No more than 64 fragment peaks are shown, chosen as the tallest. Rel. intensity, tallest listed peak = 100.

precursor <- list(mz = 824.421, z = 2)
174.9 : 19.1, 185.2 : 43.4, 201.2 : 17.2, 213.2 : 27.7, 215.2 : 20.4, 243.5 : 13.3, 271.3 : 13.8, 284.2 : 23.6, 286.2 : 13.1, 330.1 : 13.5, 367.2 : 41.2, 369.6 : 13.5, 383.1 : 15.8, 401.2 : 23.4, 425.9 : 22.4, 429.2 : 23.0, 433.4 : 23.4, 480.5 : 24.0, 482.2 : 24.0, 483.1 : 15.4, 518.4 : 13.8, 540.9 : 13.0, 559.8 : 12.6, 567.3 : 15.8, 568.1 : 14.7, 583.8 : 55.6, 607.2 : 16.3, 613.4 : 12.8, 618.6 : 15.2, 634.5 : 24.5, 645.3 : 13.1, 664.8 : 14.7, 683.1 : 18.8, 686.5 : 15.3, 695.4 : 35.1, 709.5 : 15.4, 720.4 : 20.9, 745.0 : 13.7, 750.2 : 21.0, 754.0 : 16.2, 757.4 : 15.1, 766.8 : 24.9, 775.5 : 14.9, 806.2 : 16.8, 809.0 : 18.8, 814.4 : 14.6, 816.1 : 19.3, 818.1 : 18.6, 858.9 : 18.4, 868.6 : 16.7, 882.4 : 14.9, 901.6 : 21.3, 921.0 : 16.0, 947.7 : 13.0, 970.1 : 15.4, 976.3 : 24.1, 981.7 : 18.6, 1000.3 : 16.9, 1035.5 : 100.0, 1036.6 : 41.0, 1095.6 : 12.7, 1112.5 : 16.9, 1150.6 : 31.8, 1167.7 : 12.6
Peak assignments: 174.9 (y_1), 185.2 (a_2), 213.2 (b_2), 284.2 (b_3), 367.2 (b_4-H2O), 480.5 (b_5-H2O), 518.4 (y_9++), 613.4 (b_6), 683.1 (y_12++), 695.4 (y_5), 882.4 (b_9), 1035.5 (y_9), 1036.6 (y_9 iso1), 1150.6 (y_10)
Possible identities: {"LVATLDPATAYQDNR": 0.99}
Modifications: none; Formula: C71H114N20O25; Cleavages seen: 7 of 14; Protein match: Putative oxidoreductase (Tat pathway signal) (TK0001_0772, A0A2N9AJ30); Location: 314-328; Protein's organism: Methylorubrum extorquens; Order taken from the database: L1-V2, T4-L5, P7-T9, Y11-N14

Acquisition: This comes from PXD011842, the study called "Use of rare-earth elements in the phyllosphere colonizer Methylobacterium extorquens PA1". The sample under study is from Methylorubrum extorquens PA1. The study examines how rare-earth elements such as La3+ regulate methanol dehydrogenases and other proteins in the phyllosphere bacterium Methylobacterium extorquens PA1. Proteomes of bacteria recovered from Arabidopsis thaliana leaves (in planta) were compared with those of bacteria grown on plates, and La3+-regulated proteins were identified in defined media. Sample details: strain: PA1; material: bacterial cells. Protease for the digest: trypsin. Acquired on Orbitrap Fusion with HCD. MS2 resolution: low (0.5 m/z tolerance).